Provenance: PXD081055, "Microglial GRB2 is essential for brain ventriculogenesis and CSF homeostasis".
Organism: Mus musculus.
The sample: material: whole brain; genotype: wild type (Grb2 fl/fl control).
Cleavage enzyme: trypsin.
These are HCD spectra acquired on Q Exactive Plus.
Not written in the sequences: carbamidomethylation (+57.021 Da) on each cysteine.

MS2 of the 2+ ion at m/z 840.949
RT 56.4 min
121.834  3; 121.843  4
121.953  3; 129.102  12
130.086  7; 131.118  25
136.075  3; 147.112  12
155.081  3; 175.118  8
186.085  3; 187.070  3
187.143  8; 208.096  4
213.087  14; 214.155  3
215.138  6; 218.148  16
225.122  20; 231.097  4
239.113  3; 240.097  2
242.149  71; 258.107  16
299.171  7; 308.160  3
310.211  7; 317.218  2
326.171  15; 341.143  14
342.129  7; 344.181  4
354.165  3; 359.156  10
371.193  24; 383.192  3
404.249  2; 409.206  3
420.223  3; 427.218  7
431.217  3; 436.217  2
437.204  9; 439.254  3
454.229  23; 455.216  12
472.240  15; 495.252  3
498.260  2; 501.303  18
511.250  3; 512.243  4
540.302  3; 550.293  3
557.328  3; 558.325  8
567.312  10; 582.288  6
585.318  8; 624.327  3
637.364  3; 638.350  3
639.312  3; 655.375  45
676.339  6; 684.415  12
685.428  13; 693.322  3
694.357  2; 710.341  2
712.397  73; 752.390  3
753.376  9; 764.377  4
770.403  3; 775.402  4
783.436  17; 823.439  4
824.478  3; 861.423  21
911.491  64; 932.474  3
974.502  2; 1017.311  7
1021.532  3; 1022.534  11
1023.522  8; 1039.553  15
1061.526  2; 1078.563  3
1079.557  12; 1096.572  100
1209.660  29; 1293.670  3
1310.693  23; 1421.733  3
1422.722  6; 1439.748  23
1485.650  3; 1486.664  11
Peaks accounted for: 147.11 is y1 +K, 218.15 is y2 +A, 317.22 is y3 +V, 404.25 is y4 +S, 501.30 is y5 +P, 558.33 is y6 +G, 655.38 is y7 +P, 712.40 is y8 +G, 783.44 is y9 +A, 911.49 is y11 +AG, 1039.55 is y12 +Q, 1096.57 is y13 +G, 1209.66 is y14 +L, 1310.69 is y15 +T, 1439.75 is y16 +E, 242.15 is b2 +LQ, 371.19 is b3 +E, 472.24 is b4 +T, 585.32 is b5 +L, 770.40 is b7 +GQ, 129.10 is y1-H2O, 130.09 is y1-NH3, 637.36 is y7-H2O, 638.35 is y7-NH3, 1021.53 is y12-H2O, 1022.53 is y12-NH3, 1078.56 is y13-H2O, 1293.67 is y15-NH3, 1421.73 is y16-H2O, 1422.72 is y16-NH3, 775.40 is y17-H2O^2, 225.12 is b2-NH3, 354.17 is b3-NH3, 454.23 is b4-H2O, 455.22 is b4-NH3, 567.31 is b5-H2O, 752.39 is b7-H2O, 753.38 is b7-NH3, 214.16 is a2, 557.33 is a5, 155.08 is internal GP, 186.09 is internal GQ, 187.14 is internal TL-CO, 213.09 is internal ET-H2O, 215.14 is internal TL, 231.10 is internal ET, 240.10 is internal QE-H2O, 258.11 is internal QE, 299.17 is internal LGQ, 326.17 is internal ETL-H2O, 341.14 is internal QET-H2O, 344.18 is internal ETL, 359.16 is internal QET
Possible sequences:
1. LQETLGQAGAGPGPSVAK	99%
Theoretical neutral mass: 1679.8842 Da | Matched intensity: 77% | Bond coverage: 15 of 17 | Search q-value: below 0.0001 | Taxon: Mus musculus | Precursor neutral mass: 1679.883 Da